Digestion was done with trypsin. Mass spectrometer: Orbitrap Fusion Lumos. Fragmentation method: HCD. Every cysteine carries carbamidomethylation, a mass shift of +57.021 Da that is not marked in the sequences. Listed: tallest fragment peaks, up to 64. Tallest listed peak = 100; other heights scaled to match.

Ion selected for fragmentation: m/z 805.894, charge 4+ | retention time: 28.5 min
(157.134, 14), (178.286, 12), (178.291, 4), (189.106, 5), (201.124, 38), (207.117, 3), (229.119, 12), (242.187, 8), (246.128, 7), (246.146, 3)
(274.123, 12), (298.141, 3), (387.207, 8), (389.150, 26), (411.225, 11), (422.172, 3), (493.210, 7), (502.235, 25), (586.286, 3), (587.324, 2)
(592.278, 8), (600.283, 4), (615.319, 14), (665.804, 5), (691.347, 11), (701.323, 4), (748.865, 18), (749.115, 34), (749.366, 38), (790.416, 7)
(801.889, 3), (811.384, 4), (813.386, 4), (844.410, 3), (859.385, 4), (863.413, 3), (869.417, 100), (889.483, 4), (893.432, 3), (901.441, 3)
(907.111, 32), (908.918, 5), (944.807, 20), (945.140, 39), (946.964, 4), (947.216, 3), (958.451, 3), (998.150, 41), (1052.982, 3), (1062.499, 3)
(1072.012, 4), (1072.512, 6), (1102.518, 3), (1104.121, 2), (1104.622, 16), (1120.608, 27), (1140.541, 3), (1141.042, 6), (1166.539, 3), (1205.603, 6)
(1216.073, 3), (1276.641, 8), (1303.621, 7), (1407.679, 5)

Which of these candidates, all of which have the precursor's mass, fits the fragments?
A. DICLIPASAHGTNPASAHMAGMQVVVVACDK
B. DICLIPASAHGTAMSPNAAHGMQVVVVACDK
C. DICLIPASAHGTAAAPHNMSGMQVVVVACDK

The peptide is DICLIPASAHGTNPASAHMAGMQVVVVACDK (A). b and y ions that find a matching peak: 24 for A, 22 for B and 22 for C.

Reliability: 0.99
Interpreted peaks: a2 (201.124), b2 (229.119), internal IC-28 (246.128), internal IC (274.123), internal ICL (387.207), b3 (389.150), y3 (422.172), y4 (493.210), b4 (502.235), a5 (587.324), y5 (592.278), b5 (615.319), y6 (691.347), y29^4+ (748.865), y29^4+ 13C (749.115), y29^4+ 13C2 (749.366), y7 (790.416), y24^3+ (813.386), y26^3+ (869.417), y8 (889.483), y27^3+ (907.111), y28^3+ (944.807), y28^3+ 13C (945.140), y29^3+ (998.150), y21^2+ (1072.012), y21^2+ 13C (1072.512), b22^2+ (1102.518), y22^2+ (1140.541), y22^2+ 13C (1141.042), b23^2+ (1166.539), y11 (1205.603), b24^2+ (1216.073), y12 (1276.641), y26^2+ (1303.621), y13 (1407.679)